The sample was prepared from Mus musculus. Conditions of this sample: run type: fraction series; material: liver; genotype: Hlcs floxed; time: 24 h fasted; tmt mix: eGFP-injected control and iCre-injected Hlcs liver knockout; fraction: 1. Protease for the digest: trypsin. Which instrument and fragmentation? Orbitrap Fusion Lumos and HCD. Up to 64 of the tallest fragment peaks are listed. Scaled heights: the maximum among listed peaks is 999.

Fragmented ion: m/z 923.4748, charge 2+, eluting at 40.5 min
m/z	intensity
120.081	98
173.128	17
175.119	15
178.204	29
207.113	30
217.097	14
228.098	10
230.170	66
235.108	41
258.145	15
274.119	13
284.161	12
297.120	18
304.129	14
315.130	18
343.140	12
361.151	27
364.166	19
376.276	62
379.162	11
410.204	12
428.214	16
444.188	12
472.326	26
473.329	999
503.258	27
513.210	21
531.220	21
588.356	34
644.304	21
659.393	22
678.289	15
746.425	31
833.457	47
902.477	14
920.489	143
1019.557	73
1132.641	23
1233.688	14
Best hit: FSFSGSTLVSSSADPK[TMT6plex] (0.99)
Share of listed intensity explained: 82%
Bond coverage: 11 of 15
Protein match: Neutral alpha-glucosidase AB (Ganab, Q8BHN3)
Protein positions: 865-880
Order not fixed by the main ion series: F1-S2, F3-S6
Ions assigned: F immonium (120.081), a2 (207.113), b2-H2O (217.097), tag ion (230.170), b2 (235.108), b3-H2O (364.166), y1 (376.276), internal-SFSG (379.162), y2 (473.329), y3 (588.356), y4 (659.393), y5 (746.425), y6 (833.457), y7-H2O (902.477), y7 (920.489), y8 (1019.557), y9 (1132.641), y10 (1233.688)